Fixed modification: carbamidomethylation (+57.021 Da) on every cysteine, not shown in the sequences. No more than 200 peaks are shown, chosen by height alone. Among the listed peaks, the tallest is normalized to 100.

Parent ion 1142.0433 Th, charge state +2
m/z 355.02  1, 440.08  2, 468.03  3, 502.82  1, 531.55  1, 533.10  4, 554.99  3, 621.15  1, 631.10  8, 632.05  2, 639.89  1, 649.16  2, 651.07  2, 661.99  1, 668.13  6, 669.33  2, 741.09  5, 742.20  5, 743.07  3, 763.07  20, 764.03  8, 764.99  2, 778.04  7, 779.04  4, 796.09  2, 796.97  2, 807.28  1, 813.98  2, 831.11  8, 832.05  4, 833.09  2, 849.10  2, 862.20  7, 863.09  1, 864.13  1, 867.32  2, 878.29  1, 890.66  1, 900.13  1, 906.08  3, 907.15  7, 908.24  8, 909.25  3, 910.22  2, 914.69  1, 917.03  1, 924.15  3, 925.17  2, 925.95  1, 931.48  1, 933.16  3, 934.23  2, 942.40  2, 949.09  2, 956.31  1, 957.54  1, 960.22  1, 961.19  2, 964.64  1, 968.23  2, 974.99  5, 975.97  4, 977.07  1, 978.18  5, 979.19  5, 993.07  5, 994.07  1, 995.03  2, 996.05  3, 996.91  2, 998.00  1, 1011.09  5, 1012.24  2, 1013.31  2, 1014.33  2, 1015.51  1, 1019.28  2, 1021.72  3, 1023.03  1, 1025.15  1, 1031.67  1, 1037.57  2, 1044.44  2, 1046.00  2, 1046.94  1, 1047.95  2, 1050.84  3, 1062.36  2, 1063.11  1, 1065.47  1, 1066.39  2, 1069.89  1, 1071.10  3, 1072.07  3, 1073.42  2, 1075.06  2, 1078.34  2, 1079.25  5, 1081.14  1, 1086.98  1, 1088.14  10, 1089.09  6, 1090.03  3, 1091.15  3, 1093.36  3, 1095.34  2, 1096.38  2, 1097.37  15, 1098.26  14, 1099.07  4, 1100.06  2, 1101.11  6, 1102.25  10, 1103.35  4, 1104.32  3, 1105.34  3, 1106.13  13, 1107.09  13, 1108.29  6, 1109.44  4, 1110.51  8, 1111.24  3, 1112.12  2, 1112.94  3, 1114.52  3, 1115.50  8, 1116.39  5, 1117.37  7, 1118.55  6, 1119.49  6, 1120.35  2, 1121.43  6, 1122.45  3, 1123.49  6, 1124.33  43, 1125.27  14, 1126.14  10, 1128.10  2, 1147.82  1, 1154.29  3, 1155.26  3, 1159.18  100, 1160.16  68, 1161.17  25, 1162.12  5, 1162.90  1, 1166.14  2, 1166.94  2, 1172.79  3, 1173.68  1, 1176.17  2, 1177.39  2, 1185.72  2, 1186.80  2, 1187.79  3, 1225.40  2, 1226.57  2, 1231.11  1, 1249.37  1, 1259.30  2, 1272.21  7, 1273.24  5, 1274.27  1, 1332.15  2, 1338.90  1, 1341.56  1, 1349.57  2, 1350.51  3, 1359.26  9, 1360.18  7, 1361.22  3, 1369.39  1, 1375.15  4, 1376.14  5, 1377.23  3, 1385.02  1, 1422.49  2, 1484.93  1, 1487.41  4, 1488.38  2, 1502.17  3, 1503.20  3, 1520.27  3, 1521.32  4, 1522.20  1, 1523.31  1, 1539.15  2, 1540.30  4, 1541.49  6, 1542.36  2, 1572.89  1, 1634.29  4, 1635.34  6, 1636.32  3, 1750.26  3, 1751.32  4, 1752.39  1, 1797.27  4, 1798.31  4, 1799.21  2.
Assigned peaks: 533.10 y4+, 763.07 y6+ +TE, 862.20 y7+ +V, 933.16 y8+ +A, 1062.36 y9+ +E, 1159.18 y10+ +P, 1359.26 y12+ +SI, 1487.41 y13+ +Q, 649.16 b5+, 924.15 b7+ +FQ, 1124.33 b9+ +SI, 1350.51 b11+ +PE, 468.03 b4-H2O+, 631.10 b5-H2O+, 778.04 b6-H2O+, 906.08 b7-H2O+, 907.15 b7-NH3+, 1106.13 b9-H2O+, 764.03 y6+ M+1, 863.09 y7+ M+1, 934.23 y8+ M+1, 1125.27 b9+ M+1, 1160.16 y10+ M+1, 1360.18 y12+ M+1, 1488.38 y13+ M+1
Candidates, best first:
#1 EQDIYFQSIPEAVTETEQR, secure, 99%
Modified residues: none | Calculated mass: 2282.0703 Da | Matched intensity: 38% | Bond coverage: 9 of 18 | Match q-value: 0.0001 | Measured neutral mass: 2282.072 Da | Order not shown by the fragments: E1-Y5, S8-I9, T14-E15, T16-R19

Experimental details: The enzyme used for digestion was trypsin. Frag. method: CID. Fragments were measured at unit resolution, so match them within 0.5 m/z.